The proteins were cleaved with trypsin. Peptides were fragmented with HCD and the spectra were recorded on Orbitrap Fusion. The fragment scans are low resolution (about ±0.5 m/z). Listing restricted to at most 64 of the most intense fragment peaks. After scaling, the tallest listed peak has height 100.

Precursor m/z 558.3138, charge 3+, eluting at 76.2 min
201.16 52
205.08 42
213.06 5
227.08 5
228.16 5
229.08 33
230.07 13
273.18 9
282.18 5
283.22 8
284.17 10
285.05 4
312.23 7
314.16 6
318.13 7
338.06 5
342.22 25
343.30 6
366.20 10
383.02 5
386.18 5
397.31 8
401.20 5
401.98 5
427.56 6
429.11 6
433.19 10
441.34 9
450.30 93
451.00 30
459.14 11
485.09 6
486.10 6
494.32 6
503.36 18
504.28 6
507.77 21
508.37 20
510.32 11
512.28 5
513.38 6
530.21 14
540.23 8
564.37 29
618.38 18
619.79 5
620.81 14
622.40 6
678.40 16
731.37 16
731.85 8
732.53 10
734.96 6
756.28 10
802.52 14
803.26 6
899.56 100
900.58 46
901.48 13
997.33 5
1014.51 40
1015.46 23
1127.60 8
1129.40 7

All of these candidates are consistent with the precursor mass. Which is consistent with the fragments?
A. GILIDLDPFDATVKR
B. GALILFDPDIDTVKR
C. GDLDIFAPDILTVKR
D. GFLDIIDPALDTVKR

D
b and y ion matches: 6 for A, 7 for B, 5 for C and 19 for D.

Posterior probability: 0.99
Peak labels:
899.56,y8
450.30,y8++
900.58,y8 iso1
205.08,b2
1014.51,y9
564.37,y10++
1015.46,y9 iso1
507.77,y9++
618.38,y5
503.36,y4
731.37,y6
678.40,y12++
620.81,y11++
802.52,y7
366.20,y6++
433.19,b4
441.34,y8-H2O++
1127.60,y10
318.13,b3
504.28,y4 iso1
734.96,y13++
401.98,y7++